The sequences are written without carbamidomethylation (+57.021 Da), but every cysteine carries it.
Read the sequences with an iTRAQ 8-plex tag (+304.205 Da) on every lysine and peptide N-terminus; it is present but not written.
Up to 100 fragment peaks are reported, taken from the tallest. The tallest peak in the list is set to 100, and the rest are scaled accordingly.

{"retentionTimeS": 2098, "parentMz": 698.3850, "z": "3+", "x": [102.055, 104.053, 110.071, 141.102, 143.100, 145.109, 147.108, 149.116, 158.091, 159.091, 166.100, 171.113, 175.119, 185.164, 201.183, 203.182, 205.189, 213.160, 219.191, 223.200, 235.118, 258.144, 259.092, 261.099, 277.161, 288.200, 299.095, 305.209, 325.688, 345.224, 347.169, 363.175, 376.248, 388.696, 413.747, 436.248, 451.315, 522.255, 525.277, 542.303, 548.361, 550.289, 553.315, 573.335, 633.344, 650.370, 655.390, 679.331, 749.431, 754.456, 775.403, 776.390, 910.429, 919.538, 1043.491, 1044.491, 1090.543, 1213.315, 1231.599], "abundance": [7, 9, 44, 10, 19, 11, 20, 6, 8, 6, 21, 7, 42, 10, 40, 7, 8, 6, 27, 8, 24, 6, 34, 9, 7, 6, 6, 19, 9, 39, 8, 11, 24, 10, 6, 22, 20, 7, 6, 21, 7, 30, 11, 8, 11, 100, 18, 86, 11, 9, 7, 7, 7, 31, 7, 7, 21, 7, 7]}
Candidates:
1. MNEPPTSLGLVPHQIR - 0.99
Modified residues: only the fixed ones; Molecular formula: C85[13C]7H153N26[15N]O26S; Precursor mass error: -3.5 ppm; Share of listed intensity explained: 52%; Cleavages seen: 10 of 15; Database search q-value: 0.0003; From protein: Ubiquitin-like modifier-activating enzyme ATG7 (A0A411F0M8); Residues: 622-637; Precursor neutral mass: 2092.133 Da
Explained peaks:
650.370  y5
679.331  b3
110.071  Imm-H
175.119  y1
919.538  y8
550.289  b2
235.118  int. PH
436.248  b1
305.209  whole tag
553.315  y4
363.175  int. PHQ
633.344  y5-NH3
749.431  y6
104.053  Imm-M
325.688  y5++
158.091  y1-NH3
102.055  Imm-E
776.390  b4
277.161  y4++
171.113  int. LG
1044.491  b7-NH3
1043.491  b7-H2O
258.144  int. SLG
288.200  y2

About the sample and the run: The proteins had been digested by trypsin. Instrument of acquisition: Q Exactive.